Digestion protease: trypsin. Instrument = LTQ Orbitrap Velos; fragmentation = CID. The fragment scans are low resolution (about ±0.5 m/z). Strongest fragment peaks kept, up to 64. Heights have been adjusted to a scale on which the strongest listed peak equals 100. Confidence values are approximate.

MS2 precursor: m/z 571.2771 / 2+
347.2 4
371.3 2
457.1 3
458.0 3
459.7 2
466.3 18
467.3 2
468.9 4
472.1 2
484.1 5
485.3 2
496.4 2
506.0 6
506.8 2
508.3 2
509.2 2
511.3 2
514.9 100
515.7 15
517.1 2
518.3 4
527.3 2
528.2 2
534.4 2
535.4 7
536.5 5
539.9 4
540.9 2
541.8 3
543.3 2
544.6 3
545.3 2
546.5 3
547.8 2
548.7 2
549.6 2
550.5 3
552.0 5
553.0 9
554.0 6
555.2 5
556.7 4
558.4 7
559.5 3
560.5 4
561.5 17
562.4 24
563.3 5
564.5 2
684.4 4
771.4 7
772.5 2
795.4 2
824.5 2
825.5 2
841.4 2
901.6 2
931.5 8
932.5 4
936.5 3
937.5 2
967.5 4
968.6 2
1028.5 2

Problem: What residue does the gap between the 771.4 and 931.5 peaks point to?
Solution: The step is 160.1; cysteine (C) with carbamidomethylation has residue mass 160.0 and matches it.

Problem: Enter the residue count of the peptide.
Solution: Residue count: 10.

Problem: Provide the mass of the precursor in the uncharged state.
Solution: Neutral mass = 2 × (m/z − 1.00728) = 1140.540 Da.

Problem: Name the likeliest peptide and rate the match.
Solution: IPC[+57.0215]SSIHGDR
Estimated confidence: secure

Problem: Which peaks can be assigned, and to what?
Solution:
  347.2 y3
  371.3 b3
  466.3 y8²⁺ or y4-H2O
  514.9 y9²⁺
  545.3 b5
  562.4 parent-H2O²⁺
  684.4 y6
  771.4 y7
  772.5 y7 M+1
  795.4 b7
  824.5 a8
  931.5 y8
  932.5 y8 M+1
  967.5 b9
  968.6 b9 M+1

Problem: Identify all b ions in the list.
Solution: b3, b5, b7 and b9.

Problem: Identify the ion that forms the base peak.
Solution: mz=514.9; ion=y9²⁺; description=the last 9 residues (PCSSIHGDR), charge 2+

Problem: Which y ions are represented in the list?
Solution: y3, y6, y7, y8 and y9.

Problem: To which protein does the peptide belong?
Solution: Probable eukaryotic initiation factor 4A (LINF_320009100, A0A6L0XLA9), residues 412 to 421.